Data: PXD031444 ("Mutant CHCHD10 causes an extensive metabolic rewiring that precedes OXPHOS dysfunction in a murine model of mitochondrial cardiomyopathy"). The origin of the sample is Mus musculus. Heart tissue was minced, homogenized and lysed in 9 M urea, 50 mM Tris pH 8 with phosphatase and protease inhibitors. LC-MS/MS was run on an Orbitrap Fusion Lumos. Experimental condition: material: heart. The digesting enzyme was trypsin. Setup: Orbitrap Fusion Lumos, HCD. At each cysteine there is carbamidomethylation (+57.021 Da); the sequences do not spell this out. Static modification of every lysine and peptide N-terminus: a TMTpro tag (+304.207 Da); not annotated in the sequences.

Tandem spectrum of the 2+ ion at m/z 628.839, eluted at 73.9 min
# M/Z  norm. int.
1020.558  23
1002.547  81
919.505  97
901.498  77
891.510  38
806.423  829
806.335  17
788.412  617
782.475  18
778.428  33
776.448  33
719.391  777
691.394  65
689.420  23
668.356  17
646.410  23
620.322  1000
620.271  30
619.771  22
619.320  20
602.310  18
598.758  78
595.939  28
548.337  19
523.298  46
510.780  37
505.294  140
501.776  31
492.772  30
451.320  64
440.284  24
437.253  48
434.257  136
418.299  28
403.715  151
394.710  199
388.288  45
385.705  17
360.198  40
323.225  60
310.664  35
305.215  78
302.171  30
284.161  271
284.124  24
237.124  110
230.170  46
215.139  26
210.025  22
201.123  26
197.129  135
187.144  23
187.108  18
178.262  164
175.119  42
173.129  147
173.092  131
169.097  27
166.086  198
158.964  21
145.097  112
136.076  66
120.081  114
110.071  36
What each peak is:
166.09 → y(1)+ +F
237.12 → y(2)+ +A
434.26 → b(1)+ +E
505.29 → b(2)+ +A
620.32 → b(3)+ +D
719.39 → b(4)+ +V
806.42 → b(5)+ +S
919.51 → b(6)+ +L
1020.56 → b(7)+ +T
602.31 → b(3)-H2O+
788.41 → b(5)-H2O+
901.50 → b(6)-H2O+
1002.55 → b(7)-H2O+
691.39 → a(4)+
778.43 → a(5)+
891.51 → a(6)+
145.10 → internal TA-CO
169.10 → internal VS-H2O
173.09 → internal TA
173.13 → internal SL-CO
187.11 → internal VS
187.14 → internal LT-CO
197.13 → internal LT-H2O
201.12 → internal SL
215.14 → internal LT
284.16 → internal SLT-H2O
302.17 → internal SLT
120.08 → imm F
305.22 → cleaved tag
ID: EADVSLTAF (confidence 99%)
Theoretical neutral mass: 1255.6621 Da
Share of listed intensity explained: 77%
Bonds covered: 8 of 8
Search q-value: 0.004
Protein match: Complement C3 (C3, P01027)
Organism: Mus musculus
Precursor neutral mass: 1255.663 Da
Termini: one end was not made by the enzyme
Residues whose order the peaks leave open: none